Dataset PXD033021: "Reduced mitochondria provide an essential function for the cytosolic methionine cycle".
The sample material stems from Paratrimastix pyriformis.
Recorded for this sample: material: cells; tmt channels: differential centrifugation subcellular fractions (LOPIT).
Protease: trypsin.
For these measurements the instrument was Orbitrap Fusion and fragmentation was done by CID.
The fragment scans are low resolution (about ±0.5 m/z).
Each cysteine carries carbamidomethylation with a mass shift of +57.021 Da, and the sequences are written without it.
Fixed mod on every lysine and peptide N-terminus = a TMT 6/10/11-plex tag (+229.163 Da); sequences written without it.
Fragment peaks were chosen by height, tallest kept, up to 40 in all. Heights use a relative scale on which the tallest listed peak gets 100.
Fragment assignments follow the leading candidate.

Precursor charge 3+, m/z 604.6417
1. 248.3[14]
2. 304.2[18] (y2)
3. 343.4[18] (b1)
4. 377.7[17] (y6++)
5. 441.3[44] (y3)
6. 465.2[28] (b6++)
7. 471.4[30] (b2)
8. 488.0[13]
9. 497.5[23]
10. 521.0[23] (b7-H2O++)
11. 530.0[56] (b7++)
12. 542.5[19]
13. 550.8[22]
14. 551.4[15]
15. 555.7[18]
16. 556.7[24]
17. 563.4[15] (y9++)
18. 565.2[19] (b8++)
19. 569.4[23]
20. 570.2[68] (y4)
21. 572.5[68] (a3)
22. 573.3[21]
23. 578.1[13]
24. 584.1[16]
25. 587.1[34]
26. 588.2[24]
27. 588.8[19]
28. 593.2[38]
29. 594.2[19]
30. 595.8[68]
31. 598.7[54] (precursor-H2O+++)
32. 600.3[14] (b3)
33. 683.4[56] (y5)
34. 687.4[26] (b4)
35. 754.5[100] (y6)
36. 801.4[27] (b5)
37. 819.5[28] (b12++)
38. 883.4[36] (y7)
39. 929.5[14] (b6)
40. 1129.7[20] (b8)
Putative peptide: LQESNQEAIEHER - very strong, 99%
Calculated mass: 1810.9012 Da; Precursor mass error: +1.1 ppm; Share of listed intensity explained: 65%; Bond coverage: 12 of 12; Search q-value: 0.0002